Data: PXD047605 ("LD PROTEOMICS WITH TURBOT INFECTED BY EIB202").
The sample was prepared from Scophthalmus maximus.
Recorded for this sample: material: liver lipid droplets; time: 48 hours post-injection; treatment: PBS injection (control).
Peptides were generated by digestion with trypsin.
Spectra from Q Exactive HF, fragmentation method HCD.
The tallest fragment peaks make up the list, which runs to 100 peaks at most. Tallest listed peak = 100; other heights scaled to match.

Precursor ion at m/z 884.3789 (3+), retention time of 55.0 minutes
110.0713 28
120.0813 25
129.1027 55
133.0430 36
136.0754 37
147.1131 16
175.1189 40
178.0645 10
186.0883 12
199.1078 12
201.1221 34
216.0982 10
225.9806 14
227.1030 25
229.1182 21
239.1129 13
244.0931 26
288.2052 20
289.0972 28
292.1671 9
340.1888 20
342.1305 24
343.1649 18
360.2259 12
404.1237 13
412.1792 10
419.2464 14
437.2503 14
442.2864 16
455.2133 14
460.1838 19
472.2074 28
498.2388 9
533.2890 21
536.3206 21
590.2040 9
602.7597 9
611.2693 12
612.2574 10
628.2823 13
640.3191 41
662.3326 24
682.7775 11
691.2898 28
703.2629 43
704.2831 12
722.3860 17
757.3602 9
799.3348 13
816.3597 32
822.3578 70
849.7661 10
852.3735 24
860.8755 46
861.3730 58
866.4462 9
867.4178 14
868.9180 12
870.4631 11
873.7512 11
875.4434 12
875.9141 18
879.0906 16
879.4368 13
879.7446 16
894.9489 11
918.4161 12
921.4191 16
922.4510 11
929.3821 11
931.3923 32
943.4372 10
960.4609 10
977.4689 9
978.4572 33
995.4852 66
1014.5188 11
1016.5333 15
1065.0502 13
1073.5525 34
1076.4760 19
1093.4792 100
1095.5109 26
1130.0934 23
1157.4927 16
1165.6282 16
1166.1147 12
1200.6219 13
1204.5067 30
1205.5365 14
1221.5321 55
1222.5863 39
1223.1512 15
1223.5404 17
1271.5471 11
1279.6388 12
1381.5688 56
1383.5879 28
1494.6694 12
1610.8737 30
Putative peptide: DINEC[Carbamidomethyl]ALDPEIC[Carbamidomethyl]QN[Deamidated]GVC[Carbamidomethyl]ENMLR (prob. 99%)
Calculated mass: 2650.1132 Da | Precursor mass error: +0.6 ppm | Intensity explained: 47% | Cleavages seen: 18 of 21 | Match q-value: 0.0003 | Observed mass: 2650.115 Da | Stretches of unproven order: D1-I2, C5-A6, P9-E10
Assignments: 175.1189 is y1, 288.2052 is y2, 419.2464 is y3, 533.2890 is y4, 662.3326 is y5, 822.3578 is y6, 921.4191 is y7, 978.4572 is y8, 1093.4792 is y9, 1221.5321 is y10, 611.2693 is y10²⁺, 1381.5688 is y11, 691.2898 is y11²⁺, 1494.6694 is y12, 860.8755 is y14²⁺, 229.1182 is b2, 343.1649 is b3, 472.2074 is b4, 703.2629 is b6, 816.3597 is b7, 931.3923 is b8, 1157.4927 is b10, 1204.5067 is y10-NH3, 602.7597 is y10-NH3²⁺, 682.7775 is y11-NH3²⁺, 852.3735 is y14-NH3²⁺, 799.3348 is b7-NH3, 201.1221 is a2, 340.1888 is internal PEI, 342.1305 is internal DPE, 404.1237 is internal NEC[Carbamidomethyl], 455.2133 is internal LDPE, 628.2823 is internal PEIC[Carbamidomethyl]Q, 133.0430 is immonium C(cam), 861.3730 is y14²⁺ M+1